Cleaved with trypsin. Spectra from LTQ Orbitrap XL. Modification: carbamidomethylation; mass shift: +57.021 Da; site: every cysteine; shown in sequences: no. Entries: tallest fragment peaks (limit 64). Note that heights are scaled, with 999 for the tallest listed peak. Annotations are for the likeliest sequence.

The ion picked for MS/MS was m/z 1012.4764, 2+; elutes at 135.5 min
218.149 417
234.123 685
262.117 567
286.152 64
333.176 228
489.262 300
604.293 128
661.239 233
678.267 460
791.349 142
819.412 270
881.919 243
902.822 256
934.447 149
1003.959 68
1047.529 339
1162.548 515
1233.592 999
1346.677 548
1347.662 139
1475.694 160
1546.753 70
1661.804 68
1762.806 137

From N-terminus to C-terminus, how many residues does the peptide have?
Peptide length = 19 residues.

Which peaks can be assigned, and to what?
y2 +AK: 218.15
y3 +D: 333.18
y5 +GV: 489.26
y6 +D: 604.29
y8 +SK: 819.41
y9 +D: 934.45
y10 +L: 1047.53
y11 +D: 1162.55
y12 +A: 1233.59
y13 +I: 1346.68
y14 +E: 1475.69
y15 +A: 1546.75
y16 +D: 1661.80
y17 +T: 1762.81
y17 2+: 881.92
b2 +NF: 262.12
b6: 678.27
b7 +I: 791.35
b6-NH3: 661.24
a2: 234.12
parent-NH3 2+: 1003.96

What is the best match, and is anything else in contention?
NFTDAEIADLDSKDGVDAK [almost certain]

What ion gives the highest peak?
Peak at m/z 1233.592, assigned y12: the last 12 residues (ADLDSKDGVDAK), charge 1+.

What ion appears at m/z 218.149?
The ion y2 accounts for m/z 218.149: the last 2 residues (AK), charge 1+.

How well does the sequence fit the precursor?
m/z (calc) = 1012.4764; error = 0.0 ppm.

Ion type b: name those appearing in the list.
b2, b6 and b7.